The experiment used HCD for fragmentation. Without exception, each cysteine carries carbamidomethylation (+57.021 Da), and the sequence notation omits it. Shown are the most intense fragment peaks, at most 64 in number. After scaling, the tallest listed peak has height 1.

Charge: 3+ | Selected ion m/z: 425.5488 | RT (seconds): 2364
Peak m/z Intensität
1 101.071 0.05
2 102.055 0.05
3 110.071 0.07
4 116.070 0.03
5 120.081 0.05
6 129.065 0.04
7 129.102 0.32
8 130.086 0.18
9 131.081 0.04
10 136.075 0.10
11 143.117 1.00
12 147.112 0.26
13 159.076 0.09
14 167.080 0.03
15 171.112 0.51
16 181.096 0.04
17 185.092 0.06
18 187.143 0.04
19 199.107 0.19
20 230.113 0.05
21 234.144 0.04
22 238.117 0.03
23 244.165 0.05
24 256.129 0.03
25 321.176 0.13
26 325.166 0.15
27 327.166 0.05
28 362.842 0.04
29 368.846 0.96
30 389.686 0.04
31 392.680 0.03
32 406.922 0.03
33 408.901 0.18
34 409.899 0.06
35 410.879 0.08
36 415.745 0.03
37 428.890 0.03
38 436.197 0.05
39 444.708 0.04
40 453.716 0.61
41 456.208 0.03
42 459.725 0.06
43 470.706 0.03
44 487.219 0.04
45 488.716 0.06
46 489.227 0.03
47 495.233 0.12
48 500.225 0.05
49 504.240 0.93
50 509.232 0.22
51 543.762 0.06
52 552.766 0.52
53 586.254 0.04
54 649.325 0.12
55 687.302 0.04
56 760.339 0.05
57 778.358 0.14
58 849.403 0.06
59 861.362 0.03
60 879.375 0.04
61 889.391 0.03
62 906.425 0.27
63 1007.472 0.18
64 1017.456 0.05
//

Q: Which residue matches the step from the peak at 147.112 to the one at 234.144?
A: The gap comes to 87.032. The residue that fits is serine (S), residue mass 87.032.

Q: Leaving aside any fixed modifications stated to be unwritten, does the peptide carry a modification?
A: No reportable modification.

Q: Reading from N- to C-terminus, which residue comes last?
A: Lysine, i.e. K.

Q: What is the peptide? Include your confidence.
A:
  GLPTGAEGRDSSK | 99%

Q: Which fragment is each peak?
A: 143.117 = a2, 368.846 = y11+++, 504.240 = y10++, 453.716 = y9++, 552.766 = y11++, 171.112 = b2, 129.102 = y1-H2O, 906.425 = y9, 147.112 = y1, 199.107 = int PT, 130.086 = y1-NH3, 1007.472 = y10, 325.166 = y6++, 321.176 = y3, 649.325 = y6, 495.233 = y10-H2O++, 159.076 = int TG, 849.403 = y8, 543.762 = y11-H2O++, 101.071 = int GA-CO, 327.166 = int PTGA, 230.113 = int TGA, 102.055 = imm(E), 234.144 = y2, 389.686 = y7++, 129.065 = int GA, 444.708 = y9-H2O++, 181.096 = int PT-H2O, 131.081 = int TG-CO, 238.117 = int PTG-H2O, 256.129 = int PTG, 456.208 = int PTGAE, 889.391 = y9-NH3